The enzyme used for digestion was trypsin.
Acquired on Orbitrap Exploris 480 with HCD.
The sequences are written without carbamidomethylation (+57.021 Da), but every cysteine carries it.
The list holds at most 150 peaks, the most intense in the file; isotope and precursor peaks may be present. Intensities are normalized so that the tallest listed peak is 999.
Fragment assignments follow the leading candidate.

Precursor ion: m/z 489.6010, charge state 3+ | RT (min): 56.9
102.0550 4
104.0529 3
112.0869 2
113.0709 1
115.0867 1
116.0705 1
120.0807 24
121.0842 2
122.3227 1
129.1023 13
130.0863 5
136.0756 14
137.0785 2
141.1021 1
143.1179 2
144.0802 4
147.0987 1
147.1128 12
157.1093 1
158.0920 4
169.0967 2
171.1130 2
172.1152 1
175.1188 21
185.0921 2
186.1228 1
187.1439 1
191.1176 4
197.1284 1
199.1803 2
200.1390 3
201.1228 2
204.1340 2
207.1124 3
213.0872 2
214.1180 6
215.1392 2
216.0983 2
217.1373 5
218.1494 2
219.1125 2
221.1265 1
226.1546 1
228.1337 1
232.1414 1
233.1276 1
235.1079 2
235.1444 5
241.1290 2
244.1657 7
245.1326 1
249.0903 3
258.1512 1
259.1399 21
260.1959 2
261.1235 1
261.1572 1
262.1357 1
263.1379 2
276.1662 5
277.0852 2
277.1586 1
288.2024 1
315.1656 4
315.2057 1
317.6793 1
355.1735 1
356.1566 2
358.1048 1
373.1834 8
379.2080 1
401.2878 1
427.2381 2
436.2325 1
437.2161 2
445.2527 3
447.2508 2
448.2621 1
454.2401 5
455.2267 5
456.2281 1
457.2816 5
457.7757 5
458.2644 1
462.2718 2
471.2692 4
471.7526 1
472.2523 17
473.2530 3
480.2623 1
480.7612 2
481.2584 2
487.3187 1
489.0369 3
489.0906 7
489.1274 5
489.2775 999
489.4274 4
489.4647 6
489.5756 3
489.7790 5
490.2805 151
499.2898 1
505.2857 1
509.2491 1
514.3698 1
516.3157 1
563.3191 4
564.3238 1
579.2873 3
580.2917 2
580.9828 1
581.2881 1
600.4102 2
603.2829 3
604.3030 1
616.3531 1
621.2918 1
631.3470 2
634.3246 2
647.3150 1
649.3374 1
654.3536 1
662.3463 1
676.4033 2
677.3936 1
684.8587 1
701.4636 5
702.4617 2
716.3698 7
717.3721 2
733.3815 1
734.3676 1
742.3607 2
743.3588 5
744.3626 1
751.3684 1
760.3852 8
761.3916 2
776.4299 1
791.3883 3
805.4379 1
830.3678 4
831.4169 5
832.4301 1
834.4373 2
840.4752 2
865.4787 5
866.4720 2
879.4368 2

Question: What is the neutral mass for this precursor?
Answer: Multiplying (m/z − 1.00728) by 3 gives a neutral mass of 1465.781 Da.

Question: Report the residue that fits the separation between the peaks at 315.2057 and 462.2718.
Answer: The spacing of 147.0661 matches phenylalanine (F), whose residue mass is 147.0684.

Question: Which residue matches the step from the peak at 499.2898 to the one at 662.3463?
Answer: The gap is 163.0565, which matches tyrosine (Y), residue mass 163.0633.

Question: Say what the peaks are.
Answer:
- 147.1128: y1
- 244.1657: y2
- 315.2057: y3
- 462.2718: y4
- 563.3191: y5
- 676.4033: y6
- 171.1130: b2
- 499.2898: b5
- 662.3463: b6
- 791.3883: b7
- 129.1023: y1-H2O
- 130.0863: y1-NH3
- 226.1546: y2-H2O
- 141.1021: b3-H2O^2
- 143.1179: a2
- 102.0550: imm(E)
- 120.0807: imm(F)
- 136.0756: imm(Y)
- 121.0842: imm(F) M+1
- 137.0785: imm(Y) M+1
- 564.3238: y5 M+1

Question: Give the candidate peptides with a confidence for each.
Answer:
- VAKAEYELTFAPK (firm, 99%)